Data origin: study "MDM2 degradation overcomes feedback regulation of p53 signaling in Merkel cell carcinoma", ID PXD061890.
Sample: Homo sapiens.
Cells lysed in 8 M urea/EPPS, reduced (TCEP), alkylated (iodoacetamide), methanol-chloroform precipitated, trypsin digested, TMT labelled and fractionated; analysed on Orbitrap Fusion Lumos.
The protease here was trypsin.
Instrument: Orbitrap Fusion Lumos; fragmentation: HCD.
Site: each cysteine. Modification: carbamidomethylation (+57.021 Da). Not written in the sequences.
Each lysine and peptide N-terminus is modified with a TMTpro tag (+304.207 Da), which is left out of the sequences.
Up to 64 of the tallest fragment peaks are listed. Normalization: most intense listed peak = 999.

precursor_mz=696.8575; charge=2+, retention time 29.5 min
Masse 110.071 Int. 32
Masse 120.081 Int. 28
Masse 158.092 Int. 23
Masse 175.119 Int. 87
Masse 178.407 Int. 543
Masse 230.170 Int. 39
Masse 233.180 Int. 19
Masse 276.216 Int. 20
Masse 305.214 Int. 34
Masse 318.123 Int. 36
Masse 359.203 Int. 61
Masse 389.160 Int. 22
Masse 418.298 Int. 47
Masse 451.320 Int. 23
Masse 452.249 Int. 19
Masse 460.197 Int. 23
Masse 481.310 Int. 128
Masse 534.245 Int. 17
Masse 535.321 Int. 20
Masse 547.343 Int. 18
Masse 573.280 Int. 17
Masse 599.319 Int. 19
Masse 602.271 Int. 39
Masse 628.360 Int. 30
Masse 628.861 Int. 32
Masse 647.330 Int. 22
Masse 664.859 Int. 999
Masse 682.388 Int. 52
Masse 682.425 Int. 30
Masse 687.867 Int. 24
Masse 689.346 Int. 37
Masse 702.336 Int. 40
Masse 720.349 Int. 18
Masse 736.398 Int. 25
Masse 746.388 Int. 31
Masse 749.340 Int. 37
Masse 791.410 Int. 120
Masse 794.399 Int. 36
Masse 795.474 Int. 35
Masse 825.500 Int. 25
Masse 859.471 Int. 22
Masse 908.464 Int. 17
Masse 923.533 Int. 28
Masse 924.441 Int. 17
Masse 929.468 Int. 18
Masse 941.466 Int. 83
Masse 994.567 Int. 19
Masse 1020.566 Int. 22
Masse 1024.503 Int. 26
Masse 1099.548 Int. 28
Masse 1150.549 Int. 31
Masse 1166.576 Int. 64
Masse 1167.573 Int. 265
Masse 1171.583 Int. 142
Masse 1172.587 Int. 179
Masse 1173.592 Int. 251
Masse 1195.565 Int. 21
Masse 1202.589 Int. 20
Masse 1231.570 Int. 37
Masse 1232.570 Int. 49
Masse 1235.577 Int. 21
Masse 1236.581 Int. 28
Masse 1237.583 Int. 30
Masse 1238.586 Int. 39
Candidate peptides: {"M(+15.99)FFIQACR": 0.90}
Modified residues: oxidation on M1 | Bonds covered: 5 of 7 | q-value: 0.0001 | Protein match: Caspase-2 (CASP2, P42575) | Stretches of unproven order: Q5-C7
Peaks accounted for: 664.859: precursor-64^2+, 175.119: y1, 941.466: y7, 682.388: b3-64, 794.399: y6, 318.123: y2-17, 795.474: b4-64, 305.214: cleaved tag, 746.388: b3, 923.533: b5-64, 120.081: Imm-F, 158.092: y1-17, 859.471: b4, 647.330: y5, 389.160: y3-17, 535.321: b2-64, 599.319: b2, 452.249: b1, 994.567: b6-64, 924.441: y7-17, 534.245: y4